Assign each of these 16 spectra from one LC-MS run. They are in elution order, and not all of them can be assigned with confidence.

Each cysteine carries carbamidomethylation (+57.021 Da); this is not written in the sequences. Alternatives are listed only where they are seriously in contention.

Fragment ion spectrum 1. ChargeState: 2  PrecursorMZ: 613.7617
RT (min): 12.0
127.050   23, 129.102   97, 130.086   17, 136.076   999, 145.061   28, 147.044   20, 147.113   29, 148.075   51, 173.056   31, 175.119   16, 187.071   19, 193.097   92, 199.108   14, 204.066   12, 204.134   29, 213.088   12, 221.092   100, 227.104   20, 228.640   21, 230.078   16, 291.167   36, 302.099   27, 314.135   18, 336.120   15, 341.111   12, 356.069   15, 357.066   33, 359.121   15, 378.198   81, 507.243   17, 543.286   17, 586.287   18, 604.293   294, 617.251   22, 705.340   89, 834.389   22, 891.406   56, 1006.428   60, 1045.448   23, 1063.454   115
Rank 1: YGN(+0.98)GETPESSGK, 0.99
Interpreted peaks: 127.050 (int SG-18), 129.102 (y1-18), 130.086 (y1-17), 136.076 (imm(Y)), 145.061 (int SG), 147.113 (y1), 173.056 (int GN(+0.98)), 187.071 (int GE), 193.097 (a2), 199.108 (int TP), 204.134 (y2), 221.092 (b2), 227.104 (int PE), 230.078 (int GN(+0.98)G), 291.167 (y3), 302.099 (int N(+0.98)GE), 314.135 (int PES), 336.120 (b3), 359.121 (int GN(+0.98)GE), 378.198 (y4), 507.243 (y5), 586.287 (y6-18), 604.293 (y6), 705.340 (y7), 834.389 (y8), 891.406 (y9), 1006.428 (y10), 1045.448 (y11-18), 1063.454 (y11)

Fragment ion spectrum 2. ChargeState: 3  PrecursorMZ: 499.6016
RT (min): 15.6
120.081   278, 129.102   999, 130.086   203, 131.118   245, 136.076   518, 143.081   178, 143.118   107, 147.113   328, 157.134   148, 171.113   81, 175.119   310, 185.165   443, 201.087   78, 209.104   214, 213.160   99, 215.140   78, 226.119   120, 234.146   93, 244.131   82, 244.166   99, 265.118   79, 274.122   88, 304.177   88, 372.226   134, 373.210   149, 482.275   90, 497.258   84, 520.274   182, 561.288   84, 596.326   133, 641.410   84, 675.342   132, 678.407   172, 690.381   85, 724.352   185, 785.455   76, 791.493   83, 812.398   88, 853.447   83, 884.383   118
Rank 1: IVADKDYAVTANSK via the M+2 peak, 0.90
Interpreted peaks: 129.102 (y1-18), 130.086 (y1-17), 136.076 (imm(Y)), 147.113 (y1), 185.165 (a2), 213.160 (b2), 234.146 (y2), 520.274 (y5), 690.381 (y7), 853.447 (y8)

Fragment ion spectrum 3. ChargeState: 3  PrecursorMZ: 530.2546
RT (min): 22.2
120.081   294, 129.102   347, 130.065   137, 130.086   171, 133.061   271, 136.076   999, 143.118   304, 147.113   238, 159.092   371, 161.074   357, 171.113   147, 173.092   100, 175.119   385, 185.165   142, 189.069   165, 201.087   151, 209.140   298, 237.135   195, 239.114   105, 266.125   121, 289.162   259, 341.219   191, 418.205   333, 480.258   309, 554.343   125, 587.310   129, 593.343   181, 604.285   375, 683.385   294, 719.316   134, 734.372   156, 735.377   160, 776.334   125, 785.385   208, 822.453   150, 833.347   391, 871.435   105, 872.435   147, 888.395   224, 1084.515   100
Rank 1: ITHQLYGGDWENR, 0.99
Interpreted peaks: 136.076 (imm(Y)), 159.092 (imm(W)), 175.119 (y1), 239.114 (int TH), 266.125 (int HQ), 289.162 (y2), 418.205 (y3), 480.258 (b4), 593.343 (b5), 604.285 (y4), 719.316 (y5), 776.334 (y6)

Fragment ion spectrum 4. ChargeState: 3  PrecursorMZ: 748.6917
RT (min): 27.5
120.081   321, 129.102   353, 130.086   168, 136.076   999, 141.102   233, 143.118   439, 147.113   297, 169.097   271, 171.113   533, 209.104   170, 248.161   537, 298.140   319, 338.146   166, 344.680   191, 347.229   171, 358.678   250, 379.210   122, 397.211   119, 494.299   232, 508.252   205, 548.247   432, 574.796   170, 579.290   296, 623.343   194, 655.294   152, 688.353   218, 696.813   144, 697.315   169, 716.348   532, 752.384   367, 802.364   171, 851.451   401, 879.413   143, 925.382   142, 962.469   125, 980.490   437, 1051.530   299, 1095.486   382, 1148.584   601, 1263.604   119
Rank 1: VAAHEAHYTDPAEVEEFVTK via the M+1 peak, 0.99
Interpreted peaks: 120.081 (imm(F)), 129.102 (y1-18), 130.086 (y1-17), 136.076 (imm(Y)), 141.102 (int PA-28), 143.118 (a2), 147.113 (y1), 169.097 (int PA), 171.113 (b2), 209.104 (int AH), 248.161 (y2), 298.140 (int PAE), 338.146 (int AHE), 347.229 (y3), 358.678 (b7^2), 379.210 (b4), 397.211 (int PAEV), 494.299 (y4), 508.252 (b5), 548.247 (b10^2), 574.796 (y10^2), 579.290 (b6), 623.343 (y5), 655.294 (int PAEVEE), 688.353 (a7), 696.813 (b13^2), 697.315 (b13^2 isotope), 716.348 (b7), 752.384 (y6), 851.451 (y7), 879.413 (b8), 980.490 (y8), 1051.530 (y9), 1095.486 (b10), 1148.584 (y10), 1263.604 (y11)

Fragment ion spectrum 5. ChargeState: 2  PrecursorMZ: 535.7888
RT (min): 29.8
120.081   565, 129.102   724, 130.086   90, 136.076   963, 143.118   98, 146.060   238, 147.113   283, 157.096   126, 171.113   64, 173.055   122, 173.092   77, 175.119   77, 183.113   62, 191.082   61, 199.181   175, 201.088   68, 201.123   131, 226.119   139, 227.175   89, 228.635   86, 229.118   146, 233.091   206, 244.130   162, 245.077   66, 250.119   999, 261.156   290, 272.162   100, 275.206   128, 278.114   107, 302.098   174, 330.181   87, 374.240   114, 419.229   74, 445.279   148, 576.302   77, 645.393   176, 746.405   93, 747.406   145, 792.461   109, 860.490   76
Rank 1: NYFTVALNK via the M+1 peak, 0.99
Interpreted peaks: 120.081 (imm(F)), 129.102 (y1-18), 130.086 (y1-17), 136.076 (imm(Y)), 143.118 (int VA-28), 147.113 (y1), 171.113 (int VA), 183.113 (int TV-18), 201.123 (int TV), 244.130 (y2-17), 250.119 (a2), 261.156 (y2), 272.162 (int TVA), 278.114 (b2), 374.240 (y3), 419.229 (int FTVA), 445.279 (y4), 645.393 (y6), 792.461 (y7)

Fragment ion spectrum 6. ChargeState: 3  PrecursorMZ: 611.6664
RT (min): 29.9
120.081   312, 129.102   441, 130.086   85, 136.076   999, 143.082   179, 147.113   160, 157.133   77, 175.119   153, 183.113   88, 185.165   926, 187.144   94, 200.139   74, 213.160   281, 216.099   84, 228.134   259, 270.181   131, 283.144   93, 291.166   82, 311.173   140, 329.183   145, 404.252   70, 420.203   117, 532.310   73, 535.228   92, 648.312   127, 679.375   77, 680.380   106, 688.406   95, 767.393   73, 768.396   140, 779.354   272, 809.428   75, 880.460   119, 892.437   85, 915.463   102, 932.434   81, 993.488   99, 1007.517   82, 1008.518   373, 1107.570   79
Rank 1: KVPYSIIVGENELENK via the M+1 peak, 0.60
Interpreted peaks: 129.102 (y1-18), 130.086 (y1-17), 136.076 (imm(Y)), 147.113 (y1), 688.406 (b6), 932.434 (y8)

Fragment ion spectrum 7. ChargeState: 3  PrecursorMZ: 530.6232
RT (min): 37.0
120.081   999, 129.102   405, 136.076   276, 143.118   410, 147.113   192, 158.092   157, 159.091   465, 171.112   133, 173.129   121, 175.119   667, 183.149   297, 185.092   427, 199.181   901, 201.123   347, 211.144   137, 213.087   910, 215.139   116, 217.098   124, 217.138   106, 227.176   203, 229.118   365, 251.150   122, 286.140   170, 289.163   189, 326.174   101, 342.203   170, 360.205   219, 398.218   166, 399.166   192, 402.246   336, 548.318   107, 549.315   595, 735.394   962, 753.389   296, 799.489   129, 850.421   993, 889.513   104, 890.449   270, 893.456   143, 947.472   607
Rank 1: LLDLMIHSIYTNR via the M+1 peak, 0.99
Interpreted peaks: 136.076 (imm(Y)), 158.092 (y1-17), 175.119 (y1), 199.181 (a2), 227.176 (b2), 289.163 (y2), 342.203 (b3), 753.389 (y6), 890.449 (y7)

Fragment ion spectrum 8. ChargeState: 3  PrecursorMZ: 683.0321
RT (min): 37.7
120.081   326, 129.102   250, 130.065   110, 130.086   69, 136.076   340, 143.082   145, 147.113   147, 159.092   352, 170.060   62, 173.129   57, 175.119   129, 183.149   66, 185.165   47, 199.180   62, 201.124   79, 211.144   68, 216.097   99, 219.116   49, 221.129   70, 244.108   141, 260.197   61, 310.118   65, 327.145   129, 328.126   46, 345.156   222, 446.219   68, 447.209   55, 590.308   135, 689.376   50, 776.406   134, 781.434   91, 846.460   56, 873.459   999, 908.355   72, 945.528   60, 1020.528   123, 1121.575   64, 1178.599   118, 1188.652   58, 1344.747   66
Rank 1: AASQGSSIGVEIVEKAEELK via the M+2 peak, 0.90
Interpreted peaks: 129.102 (y1-18), 130.086 (y1-17), 143.082 (b2), 147.113 (y1), 260.197 (y2), 846.460 (y7), 945.528 (y8)

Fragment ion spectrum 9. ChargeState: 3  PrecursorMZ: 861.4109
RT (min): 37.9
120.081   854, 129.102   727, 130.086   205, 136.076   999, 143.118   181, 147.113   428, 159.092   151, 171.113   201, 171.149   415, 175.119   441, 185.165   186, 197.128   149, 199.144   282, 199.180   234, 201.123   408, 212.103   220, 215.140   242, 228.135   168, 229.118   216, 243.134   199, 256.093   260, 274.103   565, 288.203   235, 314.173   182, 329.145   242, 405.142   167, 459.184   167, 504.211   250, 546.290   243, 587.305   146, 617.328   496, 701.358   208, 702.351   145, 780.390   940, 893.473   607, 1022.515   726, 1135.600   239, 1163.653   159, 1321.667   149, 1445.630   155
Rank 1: DKETINPNMDTGEIEIYAEELR via the M+2 peak, 0.98
Interpreted peaks: 136.076 (imm(Y)), 175.119 (y1), 197.128 (int TI-18), 212.103 (int NP), 215.140 (int TI), 228.135 (int IN), 243.134 (int EI), 256.093 (int DTG-18), 274.103 (int DTG), 288.203 (y2), 405.142 (int MDTG), 546.290 (y4), 587.305 (b5), 617.328 (y5), 780.390 (y6), 893.473 (y7), 1022.515 (y8), 1135.600 (y9), 1321.667 (y11), 1445.630 (b13)

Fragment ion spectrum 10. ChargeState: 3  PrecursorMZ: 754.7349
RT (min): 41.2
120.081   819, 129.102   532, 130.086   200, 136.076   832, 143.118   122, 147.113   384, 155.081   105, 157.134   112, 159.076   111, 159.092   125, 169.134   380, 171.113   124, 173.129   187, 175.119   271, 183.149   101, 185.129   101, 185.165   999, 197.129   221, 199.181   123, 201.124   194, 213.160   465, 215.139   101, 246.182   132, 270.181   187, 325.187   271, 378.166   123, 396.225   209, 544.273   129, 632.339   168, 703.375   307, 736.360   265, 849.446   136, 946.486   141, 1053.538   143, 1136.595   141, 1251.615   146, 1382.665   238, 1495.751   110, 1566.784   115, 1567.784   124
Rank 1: VLGTPVQAIMDTEDRELFVK via the M+1 peak, 0.98
Interpreted peaks: 120.081 (imm(F)), 129.102 (y1-18), 130.086 (y1-17), 143.118 (int LG-28), 147.113 (y1), 157.134 (int AI-28), 159.076 (int GT), 171.113 (int LG), 185.129 (int AI), 185.165 (a2), 197.129 (y3^2), 213.160 (b2), 246.182 (y2), 270.181 (b3), 325.187 (int PVQ), 396.225 (int PVQA), 1136.595 (y9), 1251.615 (y10), 1382.665 (y11), 1495.751 (y12), 1566.784 (y13), 1567.784 (y13 isotope)

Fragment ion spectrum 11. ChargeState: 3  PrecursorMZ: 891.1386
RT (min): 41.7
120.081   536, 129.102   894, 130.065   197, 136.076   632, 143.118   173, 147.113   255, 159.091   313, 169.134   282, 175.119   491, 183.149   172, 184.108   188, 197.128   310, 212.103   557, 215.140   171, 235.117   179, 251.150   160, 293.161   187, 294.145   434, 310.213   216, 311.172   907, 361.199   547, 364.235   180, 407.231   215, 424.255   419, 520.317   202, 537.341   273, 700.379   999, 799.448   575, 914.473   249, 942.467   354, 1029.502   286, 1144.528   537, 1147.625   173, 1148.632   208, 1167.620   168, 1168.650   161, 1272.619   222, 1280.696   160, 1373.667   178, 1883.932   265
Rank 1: NPVLLLHPLGGWTKDDDVPLEWR via the M+1 peak, 0.99
Interpreted peaks: 159.091 (imm(W)), 169.134 (int PV-28), 175.119 (y1), 184.108 (a2), 197.128 (int PV), 212.103 (b2), 235.117 (int HP), 251.150 (int LH), 293.161 (b3-18), 294.145 (b3-17), 310.213 (int PVL), 311.172 (b3), 361.199 (y2), 364.235 (int LLH), 407.231 (b4-17), 424.255 (b4), 520.317 (b5-17), 537.341 (b5), 700.379 (y5), 799.448 (y6), 914.473 (y7), 942.467 (y16^2), 1029.502 (y8), 1144.528 (y9), 1272.619 (y10), 1373.667 (y11), 1883.932 (y16)

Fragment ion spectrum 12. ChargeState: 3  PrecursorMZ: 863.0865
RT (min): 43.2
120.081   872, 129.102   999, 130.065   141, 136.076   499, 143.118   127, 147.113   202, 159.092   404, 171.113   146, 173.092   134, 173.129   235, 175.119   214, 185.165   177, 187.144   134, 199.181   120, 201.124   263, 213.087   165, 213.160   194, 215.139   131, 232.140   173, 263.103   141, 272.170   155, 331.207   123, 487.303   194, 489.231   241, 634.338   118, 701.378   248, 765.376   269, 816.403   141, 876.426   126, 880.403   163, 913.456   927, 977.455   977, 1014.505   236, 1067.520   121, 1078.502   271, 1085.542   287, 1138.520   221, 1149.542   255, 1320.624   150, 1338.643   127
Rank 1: IKEGWFDFDVTVATPDMM(+15.99)GVVGR via the M+1 peak, 0.98
Interpreted peaks: 120.081 (imm(F)), 143.118 (int VA-28), 159.092 (imm(W)), 171.113 (int VA), 173.092 (int AT), 173.129 (int VT-28), 175.119 (y1), 201.124 (int VT), 213.087 (int PD), 232.140 (y2), 263.103 (int FD), 331.207 (y3), 487.303 (y5), 489.231 (y9^2), 634.338 (y6), 701.378 (y7-64), 765.376 (y7), 816.403 (y8-64), 876.426 (b7), 880.403 (y8), 913.456 (y9-64), 977.455 (y9), 1014.505 (y10-64), 1078.502 (y10), 1085.542 (y11-64), 1138.520 (b9), 1149.542 (y11), 1320.624 (b11-18), 1338.643 (b11)

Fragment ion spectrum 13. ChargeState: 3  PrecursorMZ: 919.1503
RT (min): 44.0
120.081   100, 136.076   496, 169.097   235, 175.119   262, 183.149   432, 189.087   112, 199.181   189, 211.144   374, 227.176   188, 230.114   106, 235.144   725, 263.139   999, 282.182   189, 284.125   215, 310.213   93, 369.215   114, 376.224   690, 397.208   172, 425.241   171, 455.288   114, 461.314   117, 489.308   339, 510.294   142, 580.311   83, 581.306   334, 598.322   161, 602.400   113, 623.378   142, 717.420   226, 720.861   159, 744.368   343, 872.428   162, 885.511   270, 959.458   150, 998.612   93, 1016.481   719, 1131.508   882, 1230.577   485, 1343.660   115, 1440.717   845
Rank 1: YVIILDPAISTQPLVDGSQYGSYVR via the M+1 peak, 0.99
Interpreted peaks: 136.076 (imm(Y)), 169.097 (int PA), 175.119 (y1), 183.149 (int PL-28), 189.087 (int ST), 199.181 (int II-28), 211.144 (int PL), 227.176 (int II), 230.114 (int TQ), 235.144 (a2), 263.139 (b2), 282.182 (int PAI), 284.125 (int DPA), 310.213 (int PLV), 369.215 (int PAIS), 376.224 (b3), 397.208 (int LDPA), 425.241 (int PLVD), 455.288 (int IILD), 461.314 (a4), 489.308 (b4), 581.306 (y5), 598.322 (int PAISTQ), 717.420 (b6), 720.861 (y13^2), 744.368 (y6), 872.428 (y7), 885.511 (b8), 959.458 (y8), 1016.481 (y9), 1131.508 (y10), 1230.577 (y11), 1343.660 (y12), 1440.717 (y13)

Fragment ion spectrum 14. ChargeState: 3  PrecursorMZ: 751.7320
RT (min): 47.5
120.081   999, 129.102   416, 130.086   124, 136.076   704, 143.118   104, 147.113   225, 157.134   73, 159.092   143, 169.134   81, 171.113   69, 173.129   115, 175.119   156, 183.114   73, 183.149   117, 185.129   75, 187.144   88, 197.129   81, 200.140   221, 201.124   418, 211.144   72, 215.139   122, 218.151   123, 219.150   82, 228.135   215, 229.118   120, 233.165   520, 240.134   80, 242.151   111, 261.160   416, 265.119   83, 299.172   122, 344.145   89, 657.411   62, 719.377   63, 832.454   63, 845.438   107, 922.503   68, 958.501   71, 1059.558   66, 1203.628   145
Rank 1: IFVTGVN(+0.98)GFIGSHFLEMALAK via the M+1 peak, 0.85
Interpreted peaks: 120.081 (imm(F)), 129.102 (y1-18), 130.086 (y1-17), 143.118 (int IG-28), 147.113 (y1), 157.134 (int AL-28), 171.113 (int IG), 185.129 (int AL), 200.140 (y2-18), 201.124 (y2-17), 218.151 (y2), 233.165 (a2), 261.160 (b2), 922.503 (y8), 1059.558 (y9), 1203.628 (y11)

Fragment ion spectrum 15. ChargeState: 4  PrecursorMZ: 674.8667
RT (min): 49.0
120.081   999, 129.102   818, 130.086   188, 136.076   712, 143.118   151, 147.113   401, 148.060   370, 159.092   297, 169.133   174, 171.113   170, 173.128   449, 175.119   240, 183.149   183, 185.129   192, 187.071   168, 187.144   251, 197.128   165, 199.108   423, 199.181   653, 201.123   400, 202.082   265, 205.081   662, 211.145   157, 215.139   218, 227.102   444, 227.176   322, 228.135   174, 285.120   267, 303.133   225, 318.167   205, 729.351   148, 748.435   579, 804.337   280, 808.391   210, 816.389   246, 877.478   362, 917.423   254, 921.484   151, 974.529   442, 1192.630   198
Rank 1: SNTILASILAEAAHSAGIPEGAVQFVK via the M+2 peak, 0.90
Interpreted peaks: 120.081 (imm(F)), 129.102 (y1-18), 130.086 (y1-17), 147.113 (y1), 197.128 (y3^2), 202.082 (b2), 228.135 (int GAV), 285.120 (b3-18), 303.133 (b3), 748.435 (y7), 877.478 (y8), 974.529 (y9)

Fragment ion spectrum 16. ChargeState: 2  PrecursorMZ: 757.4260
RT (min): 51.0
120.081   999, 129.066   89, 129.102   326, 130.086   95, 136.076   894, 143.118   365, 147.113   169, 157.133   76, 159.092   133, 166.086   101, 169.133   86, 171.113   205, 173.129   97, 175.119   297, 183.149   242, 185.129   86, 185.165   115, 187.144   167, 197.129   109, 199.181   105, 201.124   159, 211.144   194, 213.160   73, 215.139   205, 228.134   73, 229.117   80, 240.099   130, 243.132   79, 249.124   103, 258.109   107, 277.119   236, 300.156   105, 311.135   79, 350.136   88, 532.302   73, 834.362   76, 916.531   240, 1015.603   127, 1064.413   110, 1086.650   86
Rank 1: GIEQAVATLVEE(+14.02)IK, 0.45; GIEQAVATLVE(+14.02)EIK, 0.45
The site of the modification is ambiguous.
Interpreted peaks, assuming the first: 129.102 (y1-18), 130.086 (y1-17), 143.118 (a2), 147.113 (y1), 171.113 (b2), 300.156 (b3), 532.302 (y4), 916.531 (y8), 1015.603 (y9), 1086.650 (y10)

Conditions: The digestion used trypsin. How were the spectra acquired? On Q Exactive HF, using HCD.